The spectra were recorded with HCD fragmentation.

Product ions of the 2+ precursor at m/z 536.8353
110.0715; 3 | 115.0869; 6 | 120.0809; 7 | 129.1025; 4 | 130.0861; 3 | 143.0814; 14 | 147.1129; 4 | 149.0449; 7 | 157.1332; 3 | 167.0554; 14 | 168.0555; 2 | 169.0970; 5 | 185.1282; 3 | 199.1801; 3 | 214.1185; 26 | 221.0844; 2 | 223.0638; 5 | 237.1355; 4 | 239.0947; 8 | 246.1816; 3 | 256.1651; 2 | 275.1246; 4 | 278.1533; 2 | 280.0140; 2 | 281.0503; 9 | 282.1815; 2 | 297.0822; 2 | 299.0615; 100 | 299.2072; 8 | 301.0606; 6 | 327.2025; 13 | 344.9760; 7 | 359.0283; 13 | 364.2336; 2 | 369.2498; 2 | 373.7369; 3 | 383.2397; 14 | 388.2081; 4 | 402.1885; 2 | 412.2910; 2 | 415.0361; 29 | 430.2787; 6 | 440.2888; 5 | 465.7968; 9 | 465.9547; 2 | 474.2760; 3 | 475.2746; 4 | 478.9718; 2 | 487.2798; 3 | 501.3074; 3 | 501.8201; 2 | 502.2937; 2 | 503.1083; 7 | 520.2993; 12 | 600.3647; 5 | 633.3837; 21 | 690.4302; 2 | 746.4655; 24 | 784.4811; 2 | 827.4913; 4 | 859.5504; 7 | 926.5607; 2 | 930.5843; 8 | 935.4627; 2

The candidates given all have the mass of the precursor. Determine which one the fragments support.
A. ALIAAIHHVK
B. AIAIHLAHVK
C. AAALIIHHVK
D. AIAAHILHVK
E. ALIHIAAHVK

AAALIIHHVK, labeled C.

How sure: 99%
Fragment annotation: 110.0715 = imm(H) | 115.0869 = a(2) | 129.1025 = y(1)-H2O | 130.0861 = y(1)-NH3 | 143.0814 = b(2) | 147.1129 = y(1) | 214.1185 = b(3) | 246.1816 = y(2) | 256.1651 = int. AAL | 299.2072 = a(4) | 327.2025 = b(4) | 364.2336 = int. IIH | 369.2498 = int. AALI | 373.7369 = y(6)++ | 383.2397 = y(3) | 388.2081 = int. IHH | 412.2910 = a(5) | 430.2787 = y(7)++ | 440.2888 = b(5) | 465.7968 = y(8)++ | 487.2798 = int. IHHV | 520.2993 = y(4) | 633.3837 = y(5) | 690.4302 = b(7) | 746.4655 = y(6) | 827.4913 = b(8) | 859.5504 = y(7) | 926.5607 = b(9) | 930.5843 = y(8)